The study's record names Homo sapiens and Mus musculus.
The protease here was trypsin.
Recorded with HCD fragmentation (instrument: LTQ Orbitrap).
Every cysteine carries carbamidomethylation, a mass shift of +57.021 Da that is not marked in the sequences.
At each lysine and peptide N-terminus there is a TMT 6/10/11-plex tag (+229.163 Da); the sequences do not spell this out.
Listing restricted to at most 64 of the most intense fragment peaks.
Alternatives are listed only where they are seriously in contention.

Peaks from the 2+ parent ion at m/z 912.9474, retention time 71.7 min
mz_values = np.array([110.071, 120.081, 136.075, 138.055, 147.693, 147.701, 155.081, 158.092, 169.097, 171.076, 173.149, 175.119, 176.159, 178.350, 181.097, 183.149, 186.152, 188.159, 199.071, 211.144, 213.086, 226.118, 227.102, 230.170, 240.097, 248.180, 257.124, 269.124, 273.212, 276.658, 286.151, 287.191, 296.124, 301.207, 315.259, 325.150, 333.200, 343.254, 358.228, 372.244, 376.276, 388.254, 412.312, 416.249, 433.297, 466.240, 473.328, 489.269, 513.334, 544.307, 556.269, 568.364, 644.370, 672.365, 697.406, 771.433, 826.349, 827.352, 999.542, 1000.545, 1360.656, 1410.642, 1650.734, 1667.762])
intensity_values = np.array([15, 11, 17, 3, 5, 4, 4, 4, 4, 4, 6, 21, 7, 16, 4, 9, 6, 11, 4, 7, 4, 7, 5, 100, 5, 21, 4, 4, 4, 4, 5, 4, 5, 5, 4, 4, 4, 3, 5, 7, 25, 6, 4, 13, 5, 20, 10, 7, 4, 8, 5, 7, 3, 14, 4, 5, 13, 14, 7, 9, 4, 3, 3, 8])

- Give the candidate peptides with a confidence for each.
  WQQVIDMNDYQR (almost certain, 99%)

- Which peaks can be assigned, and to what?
  * 136.075 = Y immonium
* 158.092 = y1-NH3
* 175.119 = y1
* 230.170 = whole tag
* 286.151 = y2-NH3
* 388.254 = a1
* 416.249 = b1
* 466.240 = y3
* 544.307 = b2
* 644.370 = a3
* 672.365 = b3
* 771.433 = b4
* 826.349 = y6
* 827.352 = y6 isotope
* 999.542 = b6
* 1000.545 = b6 isotope

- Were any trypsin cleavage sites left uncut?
  Count: 0.